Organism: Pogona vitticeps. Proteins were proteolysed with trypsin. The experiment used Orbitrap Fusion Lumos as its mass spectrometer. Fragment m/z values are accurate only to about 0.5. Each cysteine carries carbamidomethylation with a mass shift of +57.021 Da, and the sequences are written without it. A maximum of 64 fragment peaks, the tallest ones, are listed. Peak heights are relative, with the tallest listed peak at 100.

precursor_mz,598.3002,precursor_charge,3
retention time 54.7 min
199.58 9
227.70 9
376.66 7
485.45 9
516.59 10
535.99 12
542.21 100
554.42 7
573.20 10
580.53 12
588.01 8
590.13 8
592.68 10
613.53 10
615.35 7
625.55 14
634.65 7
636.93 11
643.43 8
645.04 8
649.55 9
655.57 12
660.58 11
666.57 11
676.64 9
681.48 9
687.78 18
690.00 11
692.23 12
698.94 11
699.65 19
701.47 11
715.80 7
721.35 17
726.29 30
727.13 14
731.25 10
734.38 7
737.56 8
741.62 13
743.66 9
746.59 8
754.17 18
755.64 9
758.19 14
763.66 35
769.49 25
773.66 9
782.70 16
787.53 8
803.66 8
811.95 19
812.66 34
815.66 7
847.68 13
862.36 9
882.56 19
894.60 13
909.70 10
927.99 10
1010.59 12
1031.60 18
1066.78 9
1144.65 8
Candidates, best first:
1) VAPEEEQKLNDFFAR, 0.99
Modified residues: none
Chemical formula: C80H121N21O26
Calculated monoisotopic mass: 1791.8792 Da
Protein: Glucose-6-phosphate 1-dehydrogenase (G6PD, A0ABM5FQB2)
Species: Pogona vitticeps
Order not shown by the fragments: E6-Q7, N10-R15
Ion assignments: 763.66 y12(2+) | 769.49 y6 | 882.56 y7 | 811.95 y13(2+) | 847.68 y14(2+) | 655.57 y5 or b6 | 1010.59 y8 | 698.94 y11(2+) | 592.68 precursor-H2O(3+) | 634.65 y10(2+)